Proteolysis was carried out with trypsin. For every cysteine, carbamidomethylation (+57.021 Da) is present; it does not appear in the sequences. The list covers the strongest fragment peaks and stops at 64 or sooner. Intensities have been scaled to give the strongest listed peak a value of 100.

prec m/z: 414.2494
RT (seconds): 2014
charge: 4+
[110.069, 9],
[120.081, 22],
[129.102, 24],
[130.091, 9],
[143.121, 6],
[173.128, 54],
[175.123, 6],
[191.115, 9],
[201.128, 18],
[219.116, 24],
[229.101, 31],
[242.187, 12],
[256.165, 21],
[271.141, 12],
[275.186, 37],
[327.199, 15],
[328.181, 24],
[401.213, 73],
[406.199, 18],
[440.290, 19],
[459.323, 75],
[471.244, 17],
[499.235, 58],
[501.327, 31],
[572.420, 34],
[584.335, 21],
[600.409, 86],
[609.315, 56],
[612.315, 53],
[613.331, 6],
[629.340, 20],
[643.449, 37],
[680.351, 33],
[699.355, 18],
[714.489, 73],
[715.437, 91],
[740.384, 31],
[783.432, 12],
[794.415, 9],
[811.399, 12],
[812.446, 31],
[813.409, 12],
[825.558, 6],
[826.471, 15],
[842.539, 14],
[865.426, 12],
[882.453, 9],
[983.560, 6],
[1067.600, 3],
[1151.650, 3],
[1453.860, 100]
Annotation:
ion	m/z
y4	459.32
y5	572.42
y6	643.45
y7	714.49
y8	842.54
y13	1453.86
b2	201.13
b6	699.36
b7	812.45
y1-H2O	129.10
y1-NH3	130.09
b7-H2O	794.42
a2	173.13
internal AAI	256.17
internal QAA	271.14
internal AAIA	327.20
internal PMLQAA	612.32
Ranked matches: {"SINRPMLQAAIALKK": "99%"}
Mods: none | Molecular formula: C73H132N22O19S | Calculated mass: 1652.9760 Da | Precursor mass error: -4.5 ppm | Explained intensity: 42% | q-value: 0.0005 | Observed mass: 1652.968 Da | Order taken from the database: S1-I2, N3-M6, A12-K15